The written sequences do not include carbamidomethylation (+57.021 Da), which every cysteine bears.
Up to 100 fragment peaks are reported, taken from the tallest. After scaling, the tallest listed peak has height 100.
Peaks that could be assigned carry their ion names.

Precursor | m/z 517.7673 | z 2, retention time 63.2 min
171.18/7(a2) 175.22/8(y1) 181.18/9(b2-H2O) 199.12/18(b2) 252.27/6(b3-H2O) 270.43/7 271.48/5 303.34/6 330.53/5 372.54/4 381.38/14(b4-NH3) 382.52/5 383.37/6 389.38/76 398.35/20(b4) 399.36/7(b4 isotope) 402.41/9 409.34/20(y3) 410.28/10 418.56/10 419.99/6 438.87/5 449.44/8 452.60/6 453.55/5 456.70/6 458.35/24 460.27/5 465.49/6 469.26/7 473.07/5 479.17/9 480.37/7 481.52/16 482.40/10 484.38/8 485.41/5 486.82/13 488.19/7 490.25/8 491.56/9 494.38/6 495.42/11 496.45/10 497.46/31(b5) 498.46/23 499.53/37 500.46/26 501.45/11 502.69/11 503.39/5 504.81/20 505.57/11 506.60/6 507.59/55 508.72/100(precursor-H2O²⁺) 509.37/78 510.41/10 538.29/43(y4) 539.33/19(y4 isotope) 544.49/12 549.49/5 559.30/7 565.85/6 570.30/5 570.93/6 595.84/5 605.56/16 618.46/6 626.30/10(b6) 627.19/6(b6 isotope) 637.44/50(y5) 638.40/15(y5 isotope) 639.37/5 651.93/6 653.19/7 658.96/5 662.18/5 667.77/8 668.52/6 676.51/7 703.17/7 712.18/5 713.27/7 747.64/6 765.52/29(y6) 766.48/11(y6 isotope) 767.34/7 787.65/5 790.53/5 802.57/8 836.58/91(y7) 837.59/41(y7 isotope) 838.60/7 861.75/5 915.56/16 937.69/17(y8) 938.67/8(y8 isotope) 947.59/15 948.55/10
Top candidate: PTAQVESFR 0.99
Molecular formula: C45H71N13O15
Calculated monoisotopic mass: 1033.5193 Da
Precursor error: +0.8 ppm
Explained intensity: 40%
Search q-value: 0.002
Protein: Tenascin (TNC, P24821)
Protein positions: 1733-1741
Organism: Homo sapiens

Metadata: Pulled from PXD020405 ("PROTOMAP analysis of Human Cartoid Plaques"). Taxonomy: Homo sapiens. Conditions of this sample: material: carotid atherosclerotic plaque tissue; clinical group: carotid atherosclerosis; method: SDS-PAGE in-gel tryptic digest, label-free LC-MS/MS; fraction: gel band 2. The enzyme used for digestion was trypsin. These are CID spectra. Fragment m/z values are accurate only to about 0.5.